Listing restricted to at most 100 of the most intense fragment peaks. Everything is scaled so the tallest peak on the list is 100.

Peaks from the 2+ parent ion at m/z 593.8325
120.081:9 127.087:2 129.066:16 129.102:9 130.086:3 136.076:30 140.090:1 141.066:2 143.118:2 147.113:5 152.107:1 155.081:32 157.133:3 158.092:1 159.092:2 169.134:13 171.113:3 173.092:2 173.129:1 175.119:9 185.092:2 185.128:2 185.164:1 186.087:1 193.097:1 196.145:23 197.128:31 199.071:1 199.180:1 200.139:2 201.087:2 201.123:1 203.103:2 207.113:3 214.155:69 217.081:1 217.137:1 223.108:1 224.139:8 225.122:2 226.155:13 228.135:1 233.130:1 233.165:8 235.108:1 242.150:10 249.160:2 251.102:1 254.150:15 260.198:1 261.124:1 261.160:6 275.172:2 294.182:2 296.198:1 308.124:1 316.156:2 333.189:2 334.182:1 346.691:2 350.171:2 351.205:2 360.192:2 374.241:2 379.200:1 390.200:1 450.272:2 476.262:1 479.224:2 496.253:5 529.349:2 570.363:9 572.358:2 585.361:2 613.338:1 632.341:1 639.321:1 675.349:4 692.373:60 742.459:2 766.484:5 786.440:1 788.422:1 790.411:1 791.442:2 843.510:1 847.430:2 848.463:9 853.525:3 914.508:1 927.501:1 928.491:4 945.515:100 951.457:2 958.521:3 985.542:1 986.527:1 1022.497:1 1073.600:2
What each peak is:
y1+ +R 175.119
y3+ +GT 333.189
y4+ +Y 496.253
y6+ +PV 692.373
y6++ 346.691
y7+ +V 791.442
y8+ +G 848.463
y9+ +P 945.515
b2+ +QI 242.150
y1-NH3+ 158.092
y4-NH3+ 479.224
y6-NH3+ 675.349
y9-H2O+ 927.501
y9-NH3+ 928.491
b2-H2O+ 224.139
b2-NH3+ 225.122
b4-NH3+ 379.200
a2+ 214.155
internal PG-CO 127.087
internal PG 155.081
internal VP-CO 169.134
internal VP 197.128
internal PGV 254.150
internal VPV 296.198
internal PGVP 351.205
internal PVY 360.192
internal PGVPV 450.272
internal PGVPVY 613.338
imm Y 136.076
Proposed sequence: QIPGVPVYGTR (99%)
Elemental formula: C54H87N15O15 | Intensity explained: 68% | Bond coverage: 7 of 10 | Precursor neutral mass: 1185.650 Da | Order taken from the database: Q1-I2, P6-V7, G9-T10
Probable second peptide in the scan: IGYSPVPVVGAK (2+, m/z 593.85): y1+ 147.113, b2+ 171.113, y3+ 275.172, y4+ 374.241, y6+ 570.363, y8+ 766.484, y11+ 1073.600

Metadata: Enzymatic digestion was performed using trypsin. Instrument: Q Exactive HF (fragmentation by HCD).